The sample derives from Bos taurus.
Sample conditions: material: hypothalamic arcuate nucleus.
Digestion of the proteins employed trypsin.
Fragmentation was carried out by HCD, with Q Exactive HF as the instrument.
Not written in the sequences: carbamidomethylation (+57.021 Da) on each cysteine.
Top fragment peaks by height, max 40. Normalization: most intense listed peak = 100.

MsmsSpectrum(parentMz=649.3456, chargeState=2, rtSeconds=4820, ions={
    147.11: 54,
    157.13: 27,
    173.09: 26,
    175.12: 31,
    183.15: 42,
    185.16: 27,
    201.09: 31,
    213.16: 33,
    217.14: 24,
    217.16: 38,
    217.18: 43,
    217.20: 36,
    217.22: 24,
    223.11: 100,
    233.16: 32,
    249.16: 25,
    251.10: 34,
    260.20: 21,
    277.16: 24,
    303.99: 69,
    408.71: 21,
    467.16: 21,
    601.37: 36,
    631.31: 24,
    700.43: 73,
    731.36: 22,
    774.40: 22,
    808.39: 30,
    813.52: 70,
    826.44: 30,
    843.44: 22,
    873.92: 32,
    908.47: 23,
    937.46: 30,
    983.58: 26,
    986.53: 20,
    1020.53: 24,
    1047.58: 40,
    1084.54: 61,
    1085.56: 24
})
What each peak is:
147.11,y1 +K
260.20,y2 +L
601.37,y5 +NNL
700.43,y6 +V
813.52,y7 +I
1047.58,y9 +SM[+15.9949]
251.10,b2 +SY
983.58,y9-64
467.16,b4-18
223.11,a2
Ranking: {"SYSM[+15.9949]IVNNLLK": 0.99}
Chemical formula: C57H96N14O18S; Calculated mass: 1296.6748 Da; Mass error: +1.4 ppm; Share of listed intensity explained: 34%; Cleavages seen: 6 of 10; Protein match: Calcyclin-binding protein (CACYBP, Q3T168); Protein positions: 126-136; Taxon: Bos taurus; Observed mass: 1296.677 Da; Residues whose order the peaks leave open: S1-Y2, S3-M4, N7-L9